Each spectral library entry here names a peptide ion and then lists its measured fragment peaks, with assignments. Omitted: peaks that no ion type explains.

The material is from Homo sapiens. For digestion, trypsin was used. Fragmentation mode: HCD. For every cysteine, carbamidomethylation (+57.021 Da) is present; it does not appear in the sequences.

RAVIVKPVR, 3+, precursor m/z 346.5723
157.1096 -> I=1 y_1-H2O
158.0935 -> I=1 y_1-NH3
169.1348 -> I=4 int. PV-CO
175.1202 -> I=20 y_1
186.1251 -> I=13 y_3(2+)
197.1298 -> I=3 int. PV
228.1473 -> I=2 b_2
228.1724 -> I=3 int. VK
241.6593 -> I=3 y_4-NH3(2+)
250.1725 -> I=3 y_4(2+)
257.1621 -> I=2 y_2-NH3
274.1890 -> I=6 y_2
299.2211 -> I=6 a_3
310.1903 -> I=2 b_3-NH3
327.2162 -> I=25 b_3
340.8965 -> I=2 prec-NH3(3+)
353.2312 -> I=5 y_3-H2O
354.2146 -> I=6 y_3-NH3
371.2426 -> I=100 y_3
382.7652 -> I=1 b_7(2+)
412.3061 -> I=19 a_4
423.2744 -> I=3 b_4-NH3
440.3010 -> I=49 b_4
482.3122 -> I=2 y_4-NH3
499.3387 -> I=26 y_4
511.3754 -> I=39 a_5
522.3409 -> I=1 b_5-NH3
539.3705 -> I=39 b_5
598.4078 -> I=11 y_5
667.4656 -> I=7 b_6
711.4899 -> I=1 y_6
Assignment confidence: very high

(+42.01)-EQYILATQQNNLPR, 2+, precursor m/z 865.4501
136.0758 -> I=6 immonium Y
172.0609 -> I=35 b_1
175.1192 -> I=9 y_1
272.1722 -> I=79 y_2
282.1096 -> I=8 b_2-H2O
300.1202 -> I=100 b_2
385.2571 -> I=9 y_3
405.2112 -> I=8 int. QYI
435.1879 -> I=14 a_3
463.1828 -> I=100 b_3
970.5132 -> I=15 y_8
1024.5243 -> I=11 y_9-NH3
1041.5466 -> I=33 y_9
1154.6285 -> I=29 y_10
Assignment confidence: very high

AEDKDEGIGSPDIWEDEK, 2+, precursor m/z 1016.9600
129.1032 -> I=23 y_1-H2O
130.0869 -> I=2 y_1-NH3
147.1135 -> I=7 y_1
159.0937 -> I=4 immonium W
201.0887 -> I=4 b_2
244.1309 -> I=24 int. DK
245.0778 -> I=4 int. ED
258.1474 -> I=21 y_2-H2O
276.1570 -> I=23 y_2
391.1850 -> I=27 y_3
415.1851 -> I=5 int. DEGI
502.2162 -> I=7 y_4-H2O
520.2277 -> I=25 y_4
541.2302 -> I=10 b_5-H2O
559.2406 -> I=31 b_5
688.2808 -> I=33 b_6
706.3116 -> I=48 y_5
745.3057 -> I=10 b_7
819.3897 -> I=24 y_6
830.3918 -> I=7 a_8
840.3807 -> I=6 b_8-H2O
858.3887 -> I=39 b_8
915.4158 -> I=7 b_9
916.9186 -> I=24 y_16(2+)
1002.4439 -> I=20 b_10
1007.9498 -> I=27 prec-H2O(2+)
1031.4764 -> I=59 y_8
1118.5023 -> I=10 y_9
1175.5323 -> I=100 y_10
1288.6299 -> I=10 y_11
1327.6163 -> I=24 b_13
1345.6466 -> I=32 y_12
1474.6890 -> I=22 y_13
1589.7057 -> I=31 y_14
Assignment confidence: very high